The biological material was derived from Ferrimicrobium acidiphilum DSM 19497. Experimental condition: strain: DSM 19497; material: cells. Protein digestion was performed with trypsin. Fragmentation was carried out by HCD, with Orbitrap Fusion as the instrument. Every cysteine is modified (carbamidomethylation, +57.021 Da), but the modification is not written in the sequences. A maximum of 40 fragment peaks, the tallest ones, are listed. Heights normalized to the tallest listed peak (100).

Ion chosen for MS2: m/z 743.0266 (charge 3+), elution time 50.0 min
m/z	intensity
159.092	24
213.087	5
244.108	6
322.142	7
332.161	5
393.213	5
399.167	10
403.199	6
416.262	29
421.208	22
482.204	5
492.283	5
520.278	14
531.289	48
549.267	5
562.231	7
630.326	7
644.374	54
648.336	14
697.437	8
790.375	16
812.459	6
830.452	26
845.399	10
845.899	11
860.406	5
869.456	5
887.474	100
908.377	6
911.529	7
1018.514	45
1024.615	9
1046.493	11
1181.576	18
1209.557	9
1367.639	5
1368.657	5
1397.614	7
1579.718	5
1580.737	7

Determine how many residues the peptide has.
Its length is 19 residues.

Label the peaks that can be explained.
416.262,y4
531.289,y5
644.374,y6
830.452,y7
887.474,y8
1018.514,y9
1181.576,y10
790.375,y13++
421.208,b4
520.278,b5
648.336,b6
1046.493,b9
1209.557,b10
1397.614,b12
869.456,y8-H2O
845.399,y14-H2O++
332.161,b3-H2O
403.199,b4-H2O
630.326,b6-H2O
393.213,a4
492.283,a5
213.087,PD internal
244.108,GW internal
322.142,SYA internal
399.167,PDW internal
562.231,PDWY internal
159.092,immonium W
845.899,y14-H2O++ M+1

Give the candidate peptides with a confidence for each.
VSYAVQPDWYMGWLDGALR
Probability: 99%

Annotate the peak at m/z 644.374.
m/z 644.374 represents y6, namely the last 6 residues (LDGALR), charge 1+.

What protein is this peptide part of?
Cytochrome bc1 complex cytochrome b subunit (qcrB, A0A0D8FWC6), residues 293 to 311.

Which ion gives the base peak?
m/z 887.474 is identified as y8, representing the last 8 residues (GWLDGALR), charge 1+.